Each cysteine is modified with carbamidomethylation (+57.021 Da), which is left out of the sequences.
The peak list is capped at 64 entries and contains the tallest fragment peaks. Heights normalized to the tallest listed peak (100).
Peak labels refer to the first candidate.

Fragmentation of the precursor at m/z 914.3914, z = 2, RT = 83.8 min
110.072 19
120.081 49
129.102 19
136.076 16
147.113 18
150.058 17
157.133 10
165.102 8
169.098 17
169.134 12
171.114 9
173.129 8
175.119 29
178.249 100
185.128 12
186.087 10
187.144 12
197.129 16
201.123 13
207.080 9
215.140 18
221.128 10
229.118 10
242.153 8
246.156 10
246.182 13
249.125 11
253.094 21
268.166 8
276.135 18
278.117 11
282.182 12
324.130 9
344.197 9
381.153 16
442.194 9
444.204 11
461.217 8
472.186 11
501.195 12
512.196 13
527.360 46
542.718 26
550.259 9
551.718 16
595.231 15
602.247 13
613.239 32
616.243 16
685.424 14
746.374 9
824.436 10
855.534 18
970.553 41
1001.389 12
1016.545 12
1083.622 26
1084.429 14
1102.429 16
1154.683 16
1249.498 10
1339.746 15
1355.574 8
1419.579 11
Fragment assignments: 110.072 -> imm H; 120.081 -> imm F; 150.058 -> y1; 207.080 -> y2; 253.094 -> b2; 278.117 -> y3; 324.130 -> b3; 381.153 -> b4; 501.195 -> b10 2+; 512.196 -> b5; 542.718 -> b11-H2O 2+; 551.718 -> b11 2+; 595.231 -> b6-H2O; 613.239 -> b6; 616.243 -> b12-H2O 2+; 1001.389 -> b10; 1084.429 -> b11-H2O; 1102.429 -> b11; 1249.498 -> b12; 1419.579 -> b14-H2O
Match: DHAGMTPSGM(ox)TFSTLAGM (0.99)
PTMs: oxidation on M10
Elemental formula: C75H118N20O27S3
Calculated monoisotopic mass: 1826.7637 Da
Bonds covered: 11 of 17
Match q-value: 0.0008
Observed mass: 1826.768 Da
Specificity: one end was not made by the enzyme
Residues the ladder does not order: D1-H2, P7-M10, S13-L15

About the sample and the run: Derived from Moorella thermoacetica ATCC 39073. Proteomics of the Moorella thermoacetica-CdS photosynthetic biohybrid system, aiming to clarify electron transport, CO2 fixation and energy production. Sample conditions: strain: ATCC 39073. Protein digestion was performed with trypsin. Fragmentation was carried out by HCD, with Orbitrap Fusion Lumos as the instrument.